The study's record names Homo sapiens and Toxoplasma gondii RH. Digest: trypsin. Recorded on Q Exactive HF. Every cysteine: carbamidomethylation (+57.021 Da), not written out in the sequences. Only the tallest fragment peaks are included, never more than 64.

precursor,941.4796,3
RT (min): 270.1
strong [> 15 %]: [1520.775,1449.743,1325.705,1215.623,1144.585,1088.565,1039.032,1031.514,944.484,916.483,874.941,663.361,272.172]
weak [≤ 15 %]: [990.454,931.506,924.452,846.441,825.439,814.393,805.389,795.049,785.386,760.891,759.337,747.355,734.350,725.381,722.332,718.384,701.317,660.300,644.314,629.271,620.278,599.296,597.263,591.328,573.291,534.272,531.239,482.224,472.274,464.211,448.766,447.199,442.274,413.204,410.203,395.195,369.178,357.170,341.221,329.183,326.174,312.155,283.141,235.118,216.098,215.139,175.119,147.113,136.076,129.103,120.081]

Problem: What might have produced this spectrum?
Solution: EISTSEVSQILDAPHALSPEALPFDR (prob. 99%)

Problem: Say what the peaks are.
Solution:
120.081: imm. F
175.119: y1
215.139: a2
216.098: internal SQ
235.118: internal PH
312.155: b3-H2O
413.204: b4-H2O
534.272: y4
629.271: b6-H2O
718.384: y6
725.381: y13^2
760.891: y14^2
874.941: y16^2
931.506: y17^2
944.484: y8
1031.514: y9
1039.032: y19^2
1088.565: y20^2
1144.585: y10
1215.623: y11
1449.743: y13
1520.775: y14